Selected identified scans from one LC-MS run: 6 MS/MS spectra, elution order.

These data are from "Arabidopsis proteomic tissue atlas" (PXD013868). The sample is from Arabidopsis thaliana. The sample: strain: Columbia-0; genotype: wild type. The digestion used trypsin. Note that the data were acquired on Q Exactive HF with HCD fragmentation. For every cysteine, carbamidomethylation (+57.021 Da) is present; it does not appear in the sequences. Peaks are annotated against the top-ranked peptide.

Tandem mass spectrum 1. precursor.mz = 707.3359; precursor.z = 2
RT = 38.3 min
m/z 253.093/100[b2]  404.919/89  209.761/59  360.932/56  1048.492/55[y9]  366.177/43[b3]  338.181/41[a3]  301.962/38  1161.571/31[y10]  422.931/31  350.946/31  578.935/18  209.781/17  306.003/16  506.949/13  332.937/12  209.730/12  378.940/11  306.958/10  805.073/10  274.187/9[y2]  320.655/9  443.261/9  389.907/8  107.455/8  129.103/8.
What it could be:
#1 DHLSDQESVEVR 0.90
Calculated monoisotopic mass: 1412.6532 Da

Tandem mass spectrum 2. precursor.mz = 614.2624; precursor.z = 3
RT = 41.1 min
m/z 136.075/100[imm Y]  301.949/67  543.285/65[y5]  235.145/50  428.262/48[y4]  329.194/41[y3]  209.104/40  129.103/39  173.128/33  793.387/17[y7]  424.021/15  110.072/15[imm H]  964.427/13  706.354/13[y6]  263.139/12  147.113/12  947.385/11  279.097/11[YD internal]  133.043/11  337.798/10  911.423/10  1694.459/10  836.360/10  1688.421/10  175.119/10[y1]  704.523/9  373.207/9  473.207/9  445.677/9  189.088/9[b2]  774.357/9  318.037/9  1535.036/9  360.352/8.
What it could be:
#1 TSNHQYSDDSYDVGPR 0.90
Calculated monoisotopic mass: 1839.7660 Da

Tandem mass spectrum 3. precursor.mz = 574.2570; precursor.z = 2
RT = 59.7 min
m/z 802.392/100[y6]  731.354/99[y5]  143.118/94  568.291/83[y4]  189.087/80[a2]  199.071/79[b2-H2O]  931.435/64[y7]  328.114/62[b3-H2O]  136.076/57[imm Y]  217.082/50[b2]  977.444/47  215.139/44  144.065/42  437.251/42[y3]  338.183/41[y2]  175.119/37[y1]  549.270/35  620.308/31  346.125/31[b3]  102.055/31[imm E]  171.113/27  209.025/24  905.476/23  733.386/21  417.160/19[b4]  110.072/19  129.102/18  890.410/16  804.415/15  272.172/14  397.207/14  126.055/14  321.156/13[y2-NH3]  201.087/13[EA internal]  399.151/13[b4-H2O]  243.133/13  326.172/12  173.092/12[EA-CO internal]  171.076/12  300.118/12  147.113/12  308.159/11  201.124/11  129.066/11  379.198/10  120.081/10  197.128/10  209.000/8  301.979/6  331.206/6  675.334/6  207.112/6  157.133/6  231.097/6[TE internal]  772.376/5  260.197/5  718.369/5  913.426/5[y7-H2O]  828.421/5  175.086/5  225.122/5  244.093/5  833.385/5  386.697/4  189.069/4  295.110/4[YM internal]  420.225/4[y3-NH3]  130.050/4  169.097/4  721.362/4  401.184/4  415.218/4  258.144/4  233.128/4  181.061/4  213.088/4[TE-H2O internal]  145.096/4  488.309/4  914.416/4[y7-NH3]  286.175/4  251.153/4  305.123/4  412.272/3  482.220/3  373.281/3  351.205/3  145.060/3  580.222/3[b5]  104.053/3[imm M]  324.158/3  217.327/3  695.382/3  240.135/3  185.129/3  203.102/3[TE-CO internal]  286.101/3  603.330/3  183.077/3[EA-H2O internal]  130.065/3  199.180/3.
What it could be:
#1 DTEAYMVYR 0.99
Calculated monoisotopic mass: 1146.5016 Da
Probably co-isolated: GISGDDDDLLK, 2+, precursor 574.28. Ions: 147.113 = y1; 171.113 = b2; 258.144 = b3; 260.197 = y2; 373.281 = y3; 488.309 = y4; 833.385 = y7; 890.410 = y8; 977.444 = y9

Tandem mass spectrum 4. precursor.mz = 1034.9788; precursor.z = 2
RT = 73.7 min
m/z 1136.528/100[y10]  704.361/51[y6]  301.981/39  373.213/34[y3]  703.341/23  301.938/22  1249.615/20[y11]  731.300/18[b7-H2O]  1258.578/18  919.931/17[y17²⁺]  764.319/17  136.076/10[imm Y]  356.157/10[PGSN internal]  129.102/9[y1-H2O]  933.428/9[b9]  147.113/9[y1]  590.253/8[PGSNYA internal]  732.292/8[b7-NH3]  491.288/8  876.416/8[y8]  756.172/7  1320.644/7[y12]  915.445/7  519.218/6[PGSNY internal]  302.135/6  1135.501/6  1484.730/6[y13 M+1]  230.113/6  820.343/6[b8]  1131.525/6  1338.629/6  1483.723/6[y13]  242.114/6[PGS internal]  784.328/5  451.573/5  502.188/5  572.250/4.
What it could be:
#1 ETPGSNYALPYGDPYAPEK 0.99
Calculated monoisotopic mass: 2067.9426 Da

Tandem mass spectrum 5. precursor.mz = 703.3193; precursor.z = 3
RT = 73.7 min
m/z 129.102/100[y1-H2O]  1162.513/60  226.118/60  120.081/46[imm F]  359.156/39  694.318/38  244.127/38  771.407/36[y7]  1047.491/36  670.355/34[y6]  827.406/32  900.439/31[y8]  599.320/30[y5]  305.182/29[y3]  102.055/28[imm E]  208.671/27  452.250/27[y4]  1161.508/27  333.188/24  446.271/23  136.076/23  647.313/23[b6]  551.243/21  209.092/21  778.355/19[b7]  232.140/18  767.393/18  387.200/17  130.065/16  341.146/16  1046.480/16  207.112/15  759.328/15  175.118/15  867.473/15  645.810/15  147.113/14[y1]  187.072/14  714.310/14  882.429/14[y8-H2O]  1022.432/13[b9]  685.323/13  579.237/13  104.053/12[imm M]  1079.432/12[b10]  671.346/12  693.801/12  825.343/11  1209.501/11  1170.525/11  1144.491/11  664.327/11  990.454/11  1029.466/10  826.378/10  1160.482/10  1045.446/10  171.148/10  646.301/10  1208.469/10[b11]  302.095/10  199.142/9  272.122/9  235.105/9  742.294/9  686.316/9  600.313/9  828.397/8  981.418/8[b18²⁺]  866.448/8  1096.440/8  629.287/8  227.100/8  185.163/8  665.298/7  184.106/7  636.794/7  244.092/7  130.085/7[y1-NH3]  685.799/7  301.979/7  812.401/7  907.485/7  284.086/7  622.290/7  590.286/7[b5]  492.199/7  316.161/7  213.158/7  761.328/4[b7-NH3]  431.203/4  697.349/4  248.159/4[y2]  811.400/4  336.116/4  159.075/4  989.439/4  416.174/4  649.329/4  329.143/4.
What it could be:
#1 KAFNEGMEDGEETAFFGTK 0.90
Calculated monoisotopic mass: 2106.9204 Da

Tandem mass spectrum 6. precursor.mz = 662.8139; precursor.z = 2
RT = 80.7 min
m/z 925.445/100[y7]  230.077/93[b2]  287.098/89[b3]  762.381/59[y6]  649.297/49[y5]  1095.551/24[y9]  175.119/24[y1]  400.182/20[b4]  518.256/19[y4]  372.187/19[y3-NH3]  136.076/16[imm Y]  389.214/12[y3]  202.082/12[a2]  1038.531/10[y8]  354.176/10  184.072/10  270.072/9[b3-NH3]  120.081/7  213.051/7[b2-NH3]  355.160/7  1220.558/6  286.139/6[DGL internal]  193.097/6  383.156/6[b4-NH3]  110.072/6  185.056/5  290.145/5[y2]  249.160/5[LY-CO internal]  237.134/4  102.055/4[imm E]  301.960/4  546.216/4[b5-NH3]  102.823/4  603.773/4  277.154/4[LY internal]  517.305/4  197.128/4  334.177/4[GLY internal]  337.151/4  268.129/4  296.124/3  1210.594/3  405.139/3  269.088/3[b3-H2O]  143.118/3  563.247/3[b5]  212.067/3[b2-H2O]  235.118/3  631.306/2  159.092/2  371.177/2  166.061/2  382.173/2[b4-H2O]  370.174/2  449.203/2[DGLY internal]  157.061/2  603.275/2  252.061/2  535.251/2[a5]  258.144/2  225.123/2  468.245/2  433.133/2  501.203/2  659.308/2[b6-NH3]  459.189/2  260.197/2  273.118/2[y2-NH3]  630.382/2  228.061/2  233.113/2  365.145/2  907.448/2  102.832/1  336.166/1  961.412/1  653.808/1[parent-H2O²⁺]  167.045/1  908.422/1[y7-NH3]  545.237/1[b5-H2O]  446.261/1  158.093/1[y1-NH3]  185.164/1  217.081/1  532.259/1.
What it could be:
#1 NDGLYLMEVDR 0.99
Calculated monoisotopic mass: 1323.6129 Da